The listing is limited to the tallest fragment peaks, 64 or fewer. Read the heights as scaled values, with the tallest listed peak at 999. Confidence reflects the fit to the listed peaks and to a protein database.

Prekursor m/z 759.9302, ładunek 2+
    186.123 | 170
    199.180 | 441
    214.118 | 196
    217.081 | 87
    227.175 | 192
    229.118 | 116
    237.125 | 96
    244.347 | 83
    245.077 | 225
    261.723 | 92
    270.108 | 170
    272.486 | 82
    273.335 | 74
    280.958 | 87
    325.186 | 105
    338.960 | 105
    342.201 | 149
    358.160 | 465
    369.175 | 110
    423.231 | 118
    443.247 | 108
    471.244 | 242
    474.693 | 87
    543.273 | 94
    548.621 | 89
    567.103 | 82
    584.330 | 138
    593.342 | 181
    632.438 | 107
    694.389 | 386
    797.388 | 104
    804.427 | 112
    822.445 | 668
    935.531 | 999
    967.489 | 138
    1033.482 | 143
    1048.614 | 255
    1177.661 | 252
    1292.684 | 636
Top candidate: ILDELLQTGLFTR [0.99]
Molecular formula: C69H115N17O21
Calculated mass: 1517.8453 Da
Precursor mass error: +0.3 ppm
Share of listed intensity explained: 72%
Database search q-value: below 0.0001
Protein match: PNPLA domain-containing protein (CT1556, Q8KC70)
Location: 340-352
Taxon: Chlorobaculum tepidum
Residues whose order the peaks leave open: G9-L10, F11-R13
Assigned peaks: 199.18: a2, 217.08: DE-CO internal, 227.18: b2, 229.12: LD internal, 245.08: DE internal, 342.20: b3, 358.16: LDE internal, 423.23: y3, 443.25: a4, 471.24: b4, 584.33: b5, 593.34: y5, 694.39: y6, 804.43: y7-H2O, 822.45: y7, 935.53: y8, 1048.61: y9, 1177.66: y10, 1292.68: y11

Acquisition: Sample from Chlorobaculum tepidum TLS. Sample details: material: whole cell lysate; time: 40 hours post incubation. Digested with trypsin. Note that fragmentation was by HCD.